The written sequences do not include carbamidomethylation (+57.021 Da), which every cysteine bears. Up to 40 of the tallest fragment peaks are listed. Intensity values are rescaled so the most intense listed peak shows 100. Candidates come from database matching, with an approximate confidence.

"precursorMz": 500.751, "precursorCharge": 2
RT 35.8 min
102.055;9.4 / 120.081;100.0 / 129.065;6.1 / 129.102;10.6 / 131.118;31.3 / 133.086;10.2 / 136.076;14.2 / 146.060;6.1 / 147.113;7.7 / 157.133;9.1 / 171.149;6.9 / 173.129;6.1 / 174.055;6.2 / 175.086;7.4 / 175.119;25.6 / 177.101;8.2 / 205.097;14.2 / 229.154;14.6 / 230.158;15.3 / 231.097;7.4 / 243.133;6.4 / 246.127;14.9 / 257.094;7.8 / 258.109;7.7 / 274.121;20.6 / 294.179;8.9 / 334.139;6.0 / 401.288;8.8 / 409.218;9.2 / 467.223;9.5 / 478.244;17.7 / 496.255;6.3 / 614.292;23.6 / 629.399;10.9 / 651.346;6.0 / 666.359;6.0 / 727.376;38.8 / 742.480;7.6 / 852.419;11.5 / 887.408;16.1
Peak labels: y1 +R at 175.119, y3 +YE at 467.223, y4 +F at 614.292, y5 +L at 727.376, y6 +C at 887.408, b2 +LC at 274.121, a2 at 246.127, imm(E) at 102.055, imm(F) at 120.081, imm(Y) at 136.076
First choice: LCLFYER
Estimated probability: 0.98
Also possible: none found
PTMs: only the fixed ones; Neutral mass: 999.487 Da; Residues whose order the peaks leave open: Y5-E6

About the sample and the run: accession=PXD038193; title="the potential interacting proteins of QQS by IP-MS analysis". Organism(s): Arabidopsis thaliana. Digestion enzyme: trypsin. How were the spectra acquired? On LTQ, using HCD.